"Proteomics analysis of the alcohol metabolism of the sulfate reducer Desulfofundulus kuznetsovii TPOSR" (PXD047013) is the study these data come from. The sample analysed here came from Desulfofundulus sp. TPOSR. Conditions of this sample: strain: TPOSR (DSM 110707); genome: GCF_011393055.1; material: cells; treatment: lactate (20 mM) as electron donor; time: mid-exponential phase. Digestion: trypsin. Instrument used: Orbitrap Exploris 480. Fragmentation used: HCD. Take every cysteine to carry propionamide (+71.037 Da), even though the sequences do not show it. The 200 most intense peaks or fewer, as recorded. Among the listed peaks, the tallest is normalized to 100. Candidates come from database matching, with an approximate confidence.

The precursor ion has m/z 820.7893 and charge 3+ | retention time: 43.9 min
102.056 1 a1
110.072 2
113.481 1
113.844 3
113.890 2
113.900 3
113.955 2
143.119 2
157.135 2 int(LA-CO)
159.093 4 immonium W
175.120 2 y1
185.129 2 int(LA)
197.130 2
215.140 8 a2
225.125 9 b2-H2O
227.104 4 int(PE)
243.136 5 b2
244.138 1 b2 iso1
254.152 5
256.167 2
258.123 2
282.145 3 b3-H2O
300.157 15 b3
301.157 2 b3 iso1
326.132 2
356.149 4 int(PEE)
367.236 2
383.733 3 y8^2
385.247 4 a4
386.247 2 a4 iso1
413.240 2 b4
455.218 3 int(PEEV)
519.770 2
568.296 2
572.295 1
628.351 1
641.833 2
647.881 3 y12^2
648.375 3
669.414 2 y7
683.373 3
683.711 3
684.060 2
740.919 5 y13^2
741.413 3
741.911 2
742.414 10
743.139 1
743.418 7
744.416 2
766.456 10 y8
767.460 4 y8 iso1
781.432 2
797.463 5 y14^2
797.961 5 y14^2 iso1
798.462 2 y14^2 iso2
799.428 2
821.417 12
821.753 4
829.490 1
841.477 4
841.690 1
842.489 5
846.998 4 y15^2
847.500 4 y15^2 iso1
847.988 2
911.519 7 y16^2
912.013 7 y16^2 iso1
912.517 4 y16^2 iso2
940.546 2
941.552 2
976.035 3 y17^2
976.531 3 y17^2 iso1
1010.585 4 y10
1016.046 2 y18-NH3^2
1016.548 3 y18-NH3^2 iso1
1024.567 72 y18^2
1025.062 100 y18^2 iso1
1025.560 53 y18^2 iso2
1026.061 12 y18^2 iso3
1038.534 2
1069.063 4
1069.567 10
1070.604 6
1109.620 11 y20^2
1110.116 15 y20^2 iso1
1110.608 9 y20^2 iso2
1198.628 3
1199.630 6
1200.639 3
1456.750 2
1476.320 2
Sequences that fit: {"ELGLPEEVLWRQPFPGPGLAVR": "99%"}
Calculated monoisotopic mass: 2459.3325 Da
Matched intensity: 74%
Stretches of unproven order: E1-L2, R11-Q12, P13-F14, G16-V21